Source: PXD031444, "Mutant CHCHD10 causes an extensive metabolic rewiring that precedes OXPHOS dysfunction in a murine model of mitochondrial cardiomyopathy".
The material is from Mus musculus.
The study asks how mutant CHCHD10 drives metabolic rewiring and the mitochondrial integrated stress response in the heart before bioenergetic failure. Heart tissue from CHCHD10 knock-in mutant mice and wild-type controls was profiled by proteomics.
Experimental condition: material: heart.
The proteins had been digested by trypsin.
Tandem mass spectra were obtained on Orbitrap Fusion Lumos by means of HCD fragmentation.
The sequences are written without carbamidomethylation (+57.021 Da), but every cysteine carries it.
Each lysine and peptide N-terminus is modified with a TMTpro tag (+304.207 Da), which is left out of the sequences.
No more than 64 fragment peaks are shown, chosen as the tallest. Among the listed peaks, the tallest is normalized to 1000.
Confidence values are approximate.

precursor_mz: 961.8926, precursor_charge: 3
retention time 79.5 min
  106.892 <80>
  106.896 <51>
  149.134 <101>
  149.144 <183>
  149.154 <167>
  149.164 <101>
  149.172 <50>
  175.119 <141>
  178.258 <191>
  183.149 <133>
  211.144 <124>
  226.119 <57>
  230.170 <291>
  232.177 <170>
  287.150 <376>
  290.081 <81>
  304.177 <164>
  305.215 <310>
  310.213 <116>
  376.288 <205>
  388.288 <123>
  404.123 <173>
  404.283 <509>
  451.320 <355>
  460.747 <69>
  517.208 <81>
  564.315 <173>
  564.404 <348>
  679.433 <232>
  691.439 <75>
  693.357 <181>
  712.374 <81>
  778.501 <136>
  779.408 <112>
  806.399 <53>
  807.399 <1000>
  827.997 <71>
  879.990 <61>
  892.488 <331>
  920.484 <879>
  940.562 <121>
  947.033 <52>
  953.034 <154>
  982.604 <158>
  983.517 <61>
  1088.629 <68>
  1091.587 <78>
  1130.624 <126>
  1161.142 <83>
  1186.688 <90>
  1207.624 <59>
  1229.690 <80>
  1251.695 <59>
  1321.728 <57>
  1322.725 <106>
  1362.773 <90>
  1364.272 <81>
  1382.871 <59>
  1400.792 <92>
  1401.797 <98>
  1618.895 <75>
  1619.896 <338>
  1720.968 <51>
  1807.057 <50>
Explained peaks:
m/z 451.320: y1 +K
m/z 564.404: y2 +I
m/z 679.433: y3 +D
m/z 778.501: y4 +V
m/z 691.439: y7^2+ +GNK
m/z 827.997: y9^2+ +LC
m/z 982.604: y12^2+ +PIV
m/z 404.283: b1 +V
m/z 564.315: b2 +C
m/z 693.357: b3 +E
m/z 807.399: b4 +N
m/z 920.484: b5 +I
m/z 1130.624: b7 +PI
m/z 1229.690: b8 +V
m/z 376.288: a1
m/z 779.408: a4
m/z 892.488: a5
m/z 183.149: int(IP-CO)
m/z 211.144: int(IP)
m/z 290.081: int(CE)
m/z 310.213: int(PIV)
m/z 404.123: int(CEN)
m/z 517.208: int(CENI)
m/z 305.215: cleaved tag
Plausible peptides:
1. VCENIPIVLCGNKVDIK	confident, 99%
PTMs: only the fixed ones | Chemical formula: C109[13C]21H222N26[15N]6O35S2 | Monoisotopic mass: 2882.6543 Da | Explained intensity: 57% | Bond coverage: 12 of 16 | Species: Mus musculus | Precursor neutral mass: 2882.656 Da